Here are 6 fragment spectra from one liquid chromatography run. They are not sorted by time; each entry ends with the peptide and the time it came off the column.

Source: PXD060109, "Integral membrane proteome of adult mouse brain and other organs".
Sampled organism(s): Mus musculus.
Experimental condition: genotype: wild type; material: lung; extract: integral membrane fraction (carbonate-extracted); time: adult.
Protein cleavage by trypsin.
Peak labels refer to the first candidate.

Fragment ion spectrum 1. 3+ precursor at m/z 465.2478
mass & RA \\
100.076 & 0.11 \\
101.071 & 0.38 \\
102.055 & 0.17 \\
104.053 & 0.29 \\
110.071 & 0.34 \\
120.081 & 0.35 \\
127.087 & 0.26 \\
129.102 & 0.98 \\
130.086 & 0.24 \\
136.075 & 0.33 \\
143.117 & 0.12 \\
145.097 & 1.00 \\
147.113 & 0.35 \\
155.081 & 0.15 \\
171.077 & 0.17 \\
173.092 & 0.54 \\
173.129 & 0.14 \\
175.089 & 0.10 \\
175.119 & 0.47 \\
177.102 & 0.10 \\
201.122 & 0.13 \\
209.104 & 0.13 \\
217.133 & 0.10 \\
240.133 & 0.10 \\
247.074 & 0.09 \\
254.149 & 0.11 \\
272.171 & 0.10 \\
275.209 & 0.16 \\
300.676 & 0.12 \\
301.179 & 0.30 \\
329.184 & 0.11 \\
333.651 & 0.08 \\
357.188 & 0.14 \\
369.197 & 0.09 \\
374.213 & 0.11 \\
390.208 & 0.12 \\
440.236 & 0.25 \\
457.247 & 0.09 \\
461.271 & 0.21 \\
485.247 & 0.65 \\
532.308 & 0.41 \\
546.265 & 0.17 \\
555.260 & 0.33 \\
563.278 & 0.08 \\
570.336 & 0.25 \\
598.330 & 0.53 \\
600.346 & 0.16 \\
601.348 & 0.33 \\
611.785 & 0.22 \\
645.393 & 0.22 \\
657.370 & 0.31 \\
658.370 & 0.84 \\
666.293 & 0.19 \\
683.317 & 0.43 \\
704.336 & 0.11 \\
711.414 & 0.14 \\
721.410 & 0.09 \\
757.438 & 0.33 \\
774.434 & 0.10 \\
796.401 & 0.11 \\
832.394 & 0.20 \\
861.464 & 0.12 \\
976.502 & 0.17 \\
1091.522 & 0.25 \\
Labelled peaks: 101.071 (imm Q), 102.055 (imm E), 110.071 (imm H), 175.119 (y(1)), 333.651 (y(5)-NH3++), 357.188 (b(3)), 369.197 (y(2)), 440.236 (y(3)), 485.247 (b(4)), 555.260 (y(4)), 570.336 (a(5)), 598.330 (b(5)), 666.293 (y(5)-NH3), 683.317 (y(5)), 711.414 (b(6)), 796.401 (y(6))
Top hit: RAEQLLQDAH(cam)R
Probability correct: 90%
Next best: none
Elution time: 40.9 minutes

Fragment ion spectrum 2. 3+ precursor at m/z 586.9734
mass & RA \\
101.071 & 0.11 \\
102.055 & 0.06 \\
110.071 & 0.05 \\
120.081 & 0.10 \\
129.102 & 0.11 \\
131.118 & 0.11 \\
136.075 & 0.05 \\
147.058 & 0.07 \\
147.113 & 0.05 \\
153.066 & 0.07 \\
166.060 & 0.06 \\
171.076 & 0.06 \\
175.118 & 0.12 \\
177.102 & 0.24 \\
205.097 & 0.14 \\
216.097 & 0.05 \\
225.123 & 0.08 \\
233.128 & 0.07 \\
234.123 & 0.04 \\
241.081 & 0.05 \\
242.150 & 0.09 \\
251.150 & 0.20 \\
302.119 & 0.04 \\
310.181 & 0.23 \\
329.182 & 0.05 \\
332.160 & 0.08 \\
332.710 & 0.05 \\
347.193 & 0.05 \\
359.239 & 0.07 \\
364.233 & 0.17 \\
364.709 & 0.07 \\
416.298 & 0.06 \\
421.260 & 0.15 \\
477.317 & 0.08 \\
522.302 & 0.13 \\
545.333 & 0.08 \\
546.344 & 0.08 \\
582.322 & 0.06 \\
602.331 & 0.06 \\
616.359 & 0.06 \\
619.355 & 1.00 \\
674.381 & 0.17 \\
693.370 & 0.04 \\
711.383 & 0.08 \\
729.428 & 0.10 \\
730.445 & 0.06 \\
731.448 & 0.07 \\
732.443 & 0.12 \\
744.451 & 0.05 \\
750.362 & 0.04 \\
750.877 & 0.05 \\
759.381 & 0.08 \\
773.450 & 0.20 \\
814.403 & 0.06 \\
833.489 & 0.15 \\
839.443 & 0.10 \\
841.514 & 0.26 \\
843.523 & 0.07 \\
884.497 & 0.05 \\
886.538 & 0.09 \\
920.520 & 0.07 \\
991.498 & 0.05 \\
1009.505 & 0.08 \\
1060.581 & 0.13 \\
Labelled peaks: 101.071 (imm Q), 102.055 (imm E), 129.102 (y(1)-H2O), 147.113 (y(1)), 225.123 (b(2)-NH3), 242.150 (b(2)), 329.182 (y(5)-NH3++), 416.298 (y(3)), 674.381 (y(5)), 750.877 (y(12)-NH3++), 759.381 (y(12)++), 773.450 (y(6)), 814.403 (y(13)-H2O++), 886.538 (y(7)), 1060.581 (y(8))
Top hit: IQEEAQC(pam)LVEELRK
Probability correct: 90%
Next best: none
Elution time: 93.9 minutes

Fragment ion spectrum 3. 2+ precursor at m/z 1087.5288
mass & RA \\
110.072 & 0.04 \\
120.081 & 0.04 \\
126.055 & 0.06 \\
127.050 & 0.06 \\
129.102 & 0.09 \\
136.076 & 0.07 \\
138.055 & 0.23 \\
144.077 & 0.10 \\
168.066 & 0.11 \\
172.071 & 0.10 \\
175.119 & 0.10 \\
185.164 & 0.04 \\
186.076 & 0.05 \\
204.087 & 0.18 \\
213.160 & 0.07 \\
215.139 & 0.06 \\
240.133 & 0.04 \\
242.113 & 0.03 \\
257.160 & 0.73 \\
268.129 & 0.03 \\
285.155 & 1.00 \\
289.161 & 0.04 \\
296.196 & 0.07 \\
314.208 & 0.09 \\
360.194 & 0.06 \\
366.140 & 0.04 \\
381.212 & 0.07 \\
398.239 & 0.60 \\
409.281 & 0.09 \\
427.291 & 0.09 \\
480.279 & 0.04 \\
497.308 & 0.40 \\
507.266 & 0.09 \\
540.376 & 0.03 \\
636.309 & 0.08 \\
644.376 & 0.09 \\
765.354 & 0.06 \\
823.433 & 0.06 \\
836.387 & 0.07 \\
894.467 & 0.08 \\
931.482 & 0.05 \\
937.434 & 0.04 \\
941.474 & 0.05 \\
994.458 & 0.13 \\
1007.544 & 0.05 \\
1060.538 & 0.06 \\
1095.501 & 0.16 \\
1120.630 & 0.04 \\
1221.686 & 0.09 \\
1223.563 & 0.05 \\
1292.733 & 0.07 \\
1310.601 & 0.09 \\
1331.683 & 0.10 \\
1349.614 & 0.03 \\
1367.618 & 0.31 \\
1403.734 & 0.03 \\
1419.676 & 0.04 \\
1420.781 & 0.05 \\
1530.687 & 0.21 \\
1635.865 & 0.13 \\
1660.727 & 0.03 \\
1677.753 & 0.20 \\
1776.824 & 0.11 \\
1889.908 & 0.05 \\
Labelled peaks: 120.081 (imm F), 136.076 (imm Y), 144.077 (a(1)), 172.071 (b(1)), 175.119 (y(1)), 185.164 (int IV-CO), 213.160 (int IV), 257.160 (a(2)), 268.129 (b(2)-NH3), 285.155 (b(2)), 289.161 (y(2)), 360.194 (y(3)), 381.212 (b(3)-NH3), 398.239 (b(3)), 480.279 (b(4)-NH3), 497.308 (b(4)), 507.266 (y(4)), 636.309 (y(5)), 644.376 (b(5)), 765.354 (y(6)), 836.387 (y(7)), 937.434 (y(8)), 994.458 (y(9)), 1095.501 (y(10)), 1223.563 (y(11)), 1310.601 (y(12)), 1349.614 (y(13)-H2O), 1367.618 (y(13)), 1530.687 (y(14)), 1660.727 (y(15)-NH3), 1677.753 (y(15)), 1776.824 (y(16)), 1889.908 (y(17))
Top hit: (cam)-NIIVFYGSQTGTAEEFANR
Probability correct: 90%
Next best: none
Elution time: 116.3 minutes

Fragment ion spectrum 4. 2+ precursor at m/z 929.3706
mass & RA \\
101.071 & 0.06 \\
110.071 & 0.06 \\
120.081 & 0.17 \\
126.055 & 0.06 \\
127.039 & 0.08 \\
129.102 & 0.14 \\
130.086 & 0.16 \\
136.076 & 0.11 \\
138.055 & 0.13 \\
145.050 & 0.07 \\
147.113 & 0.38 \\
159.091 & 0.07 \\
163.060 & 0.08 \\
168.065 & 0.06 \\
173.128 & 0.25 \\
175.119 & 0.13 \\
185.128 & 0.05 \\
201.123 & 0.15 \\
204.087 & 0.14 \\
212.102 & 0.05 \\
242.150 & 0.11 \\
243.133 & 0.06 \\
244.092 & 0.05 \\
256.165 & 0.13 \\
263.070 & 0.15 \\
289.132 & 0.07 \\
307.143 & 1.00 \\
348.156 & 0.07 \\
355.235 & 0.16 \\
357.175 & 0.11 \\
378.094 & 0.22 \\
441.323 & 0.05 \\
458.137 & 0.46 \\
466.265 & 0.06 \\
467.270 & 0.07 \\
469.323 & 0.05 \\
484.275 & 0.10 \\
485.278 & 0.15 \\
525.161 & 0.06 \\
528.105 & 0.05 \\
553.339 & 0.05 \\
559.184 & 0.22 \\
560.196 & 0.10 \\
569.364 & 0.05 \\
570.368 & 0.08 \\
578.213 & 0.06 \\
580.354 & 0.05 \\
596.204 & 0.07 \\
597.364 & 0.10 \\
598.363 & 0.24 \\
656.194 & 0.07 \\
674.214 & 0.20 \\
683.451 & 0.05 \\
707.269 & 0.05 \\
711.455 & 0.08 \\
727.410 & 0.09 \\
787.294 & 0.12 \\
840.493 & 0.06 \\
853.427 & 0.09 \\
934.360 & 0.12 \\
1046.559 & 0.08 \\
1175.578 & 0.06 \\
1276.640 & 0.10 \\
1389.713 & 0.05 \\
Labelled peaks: 101.071 (imm Q), 120.081 (imm F), 129.102 (y(1)-H2O), 130.086 (y(1)-NH3), 147.113 (y(1)), 173.128 (a(2)), 201.123 (b(2)), 263.070 (int M(ox)D), 289.132 (y(2)-H2O), 307.143 (y(2)), 348.156 (b(3)), 378.094 (int M(ox)DD), 458.137 (y(3)), 525.161 (int M(ox)DDF), 528.105 (int DTC(triox)C(cam)), 559.184 (y(4)), 560.196 (b(5)-H2O), 578.213 (b(5)), 656.194 (y(5)-H2O), 674.214 (y(5)), 707.269 (b(6)-H2O), 787.294 (y(6)), 934.360 (y(7))
Top hit: TVM(ox)DDFAQFLDTC(triox)C(cam)K
Probability correct: 90%
Next best: none
Elution time: 123.9 minutes

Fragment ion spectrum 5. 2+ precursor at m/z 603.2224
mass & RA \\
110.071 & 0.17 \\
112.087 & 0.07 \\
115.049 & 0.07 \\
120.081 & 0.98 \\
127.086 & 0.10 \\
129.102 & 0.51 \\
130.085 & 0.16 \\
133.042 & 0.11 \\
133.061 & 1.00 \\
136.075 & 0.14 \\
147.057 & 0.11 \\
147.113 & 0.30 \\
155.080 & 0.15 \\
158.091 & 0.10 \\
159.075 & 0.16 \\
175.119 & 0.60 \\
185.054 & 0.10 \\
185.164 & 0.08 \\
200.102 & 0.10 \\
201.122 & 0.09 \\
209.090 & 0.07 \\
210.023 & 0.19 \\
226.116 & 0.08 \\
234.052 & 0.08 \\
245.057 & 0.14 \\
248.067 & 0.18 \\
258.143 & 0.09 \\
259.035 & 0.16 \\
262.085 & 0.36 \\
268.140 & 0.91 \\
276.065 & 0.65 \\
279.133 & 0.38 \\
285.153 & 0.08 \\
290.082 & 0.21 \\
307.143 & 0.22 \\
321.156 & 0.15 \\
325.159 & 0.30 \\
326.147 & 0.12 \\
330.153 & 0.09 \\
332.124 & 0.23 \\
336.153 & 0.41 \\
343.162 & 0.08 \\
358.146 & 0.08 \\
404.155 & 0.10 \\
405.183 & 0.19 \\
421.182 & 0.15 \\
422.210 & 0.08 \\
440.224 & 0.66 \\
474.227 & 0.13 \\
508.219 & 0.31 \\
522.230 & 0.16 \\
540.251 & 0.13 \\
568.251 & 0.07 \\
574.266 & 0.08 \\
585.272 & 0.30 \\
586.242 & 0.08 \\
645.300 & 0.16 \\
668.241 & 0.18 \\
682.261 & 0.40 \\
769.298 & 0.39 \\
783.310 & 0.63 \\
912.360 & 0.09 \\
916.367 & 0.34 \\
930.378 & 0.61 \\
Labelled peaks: 120.081 (imm F), 129.102 (y(1)-H2O), 130.085 (y(1)-NH3), 133.042 (imm C(cam)), 147.113 (y(1)), 248.067 (a(2)), 276.065 (b(2)), 307.143 (y(2)), 404.155 (y(3)-NH3), 421.182 (y(3)), 508.219 (y(4)), 682.261 (y(5)), 783.310 (y(6)), 912.360 (y(7)-H2O), 930.378 (y(7))
Top hit: DC(cam)FTC(pam)SNC(cam)K
Probability correct: 90%
Next best: none
Elution time: 35.8 minutes

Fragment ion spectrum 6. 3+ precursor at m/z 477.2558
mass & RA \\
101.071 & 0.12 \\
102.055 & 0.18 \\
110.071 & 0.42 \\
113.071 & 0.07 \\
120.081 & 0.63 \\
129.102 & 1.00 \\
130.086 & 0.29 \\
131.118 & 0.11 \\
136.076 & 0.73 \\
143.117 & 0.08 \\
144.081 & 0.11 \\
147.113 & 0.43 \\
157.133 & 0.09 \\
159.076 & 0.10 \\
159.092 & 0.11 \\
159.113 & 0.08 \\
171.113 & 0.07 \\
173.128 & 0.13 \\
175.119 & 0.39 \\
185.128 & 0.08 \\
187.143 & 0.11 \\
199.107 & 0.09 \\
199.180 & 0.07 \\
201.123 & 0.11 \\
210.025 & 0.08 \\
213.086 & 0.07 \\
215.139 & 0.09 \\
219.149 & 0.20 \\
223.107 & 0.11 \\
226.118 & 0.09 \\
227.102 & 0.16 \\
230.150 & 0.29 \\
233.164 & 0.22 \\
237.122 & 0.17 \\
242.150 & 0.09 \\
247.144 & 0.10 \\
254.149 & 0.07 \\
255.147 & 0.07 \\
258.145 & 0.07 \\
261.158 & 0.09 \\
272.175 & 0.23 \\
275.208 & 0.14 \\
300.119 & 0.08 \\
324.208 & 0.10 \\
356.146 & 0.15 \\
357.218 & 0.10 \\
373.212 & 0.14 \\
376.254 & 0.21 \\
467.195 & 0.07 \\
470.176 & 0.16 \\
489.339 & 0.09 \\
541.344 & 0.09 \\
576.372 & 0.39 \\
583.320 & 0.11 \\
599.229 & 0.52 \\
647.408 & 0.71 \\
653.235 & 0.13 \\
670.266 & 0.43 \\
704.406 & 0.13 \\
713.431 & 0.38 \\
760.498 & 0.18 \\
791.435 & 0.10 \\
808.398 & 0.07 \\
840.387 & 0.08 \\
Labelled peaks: 102.055 (imm E), 129.102 (y(1)-H2O), 130.086 (y(1)-NH3), 147.113 (y(1)), 199.107 (a(2)), 227.102 (b(2)), 275.208 (y(2)), 324.208 (y(6)++), 356.146 (b(3)), 376.254 (y(3)), 489.339 (y(4)), 576.372 (y(5)), 599.229 (b(5)), 647.408 (y(6)), 653.235 (b(6)-NH3), 670.266 (b(6)), 760.498 (y(7))
Top hit: PEENEAIASITKK
Probability correct: 99%
Next best: none
Elution time: 58.5 minutes